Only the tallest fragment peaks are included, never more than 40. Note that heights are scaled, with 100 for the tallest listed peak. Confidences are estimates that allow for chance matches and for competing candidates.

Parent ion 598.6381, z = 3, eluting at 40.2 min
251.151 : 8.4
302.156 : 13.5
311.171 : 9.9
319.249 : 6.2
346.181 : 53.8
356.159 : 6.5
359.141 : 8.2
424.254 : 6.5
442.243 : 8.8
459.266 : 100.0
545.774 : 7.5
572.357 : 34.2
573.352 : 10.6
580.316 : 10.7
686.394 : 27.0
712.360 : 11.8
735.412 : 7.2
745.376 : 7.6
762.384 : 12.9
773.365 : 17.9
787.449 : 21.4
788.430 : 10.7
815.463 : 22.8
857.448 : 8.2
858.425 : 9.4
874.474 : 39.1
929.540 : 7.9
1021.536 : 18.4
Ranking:
1) MLGLDGWFSTNILGNR [very strong]
Modified residues: none | Calculated monoisotopic mass: 1792.8930 Da | Mass error: -0.3 ppm | Neutral mass: 1792.892 Da | Residues whose order the peaks leave open: M1-G3, L4-W7, G14-R16
Fragment matches:
m/z 459.27: y4
m/z 346.18: y3
m/z 874.47: y8
m/z 572.36: y5
m/z 686.39: y6
m/z 787.45: y7
m/z 1021.54: y9
m/z 773.37: b7
m/z 302.16: b3
m/z 442.24: y4-NH3
m/z 857.45: y8-NH3

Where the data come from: In terms of species, the sample is from Myxococcus xanthus. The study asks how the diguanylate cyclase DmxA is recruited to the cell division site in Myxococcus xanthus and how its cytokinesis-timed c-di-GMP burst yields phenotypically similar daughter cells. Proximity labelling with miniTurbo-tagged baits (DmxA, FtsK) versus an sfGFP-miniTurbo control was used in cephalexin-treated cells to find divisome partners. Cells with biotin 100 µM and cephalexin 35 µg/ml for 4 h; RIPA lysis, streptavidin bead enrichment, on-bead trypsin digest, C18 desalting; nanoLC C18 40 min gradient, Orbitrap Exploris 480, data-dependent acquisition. Sample conditions: material: cells; treatment: biotin 100 µM and cephalexin 35 µg/ml; time: 4 h; medium: 1% CTT liquid medium; extract: streptavidin enrichment of biotinylated proteins, on-bead tryptic digest. Enzymatic digestion was performed using trypsin. The fragmentation method was HCD, and the measurements were made on Orbitrap Exploris 480.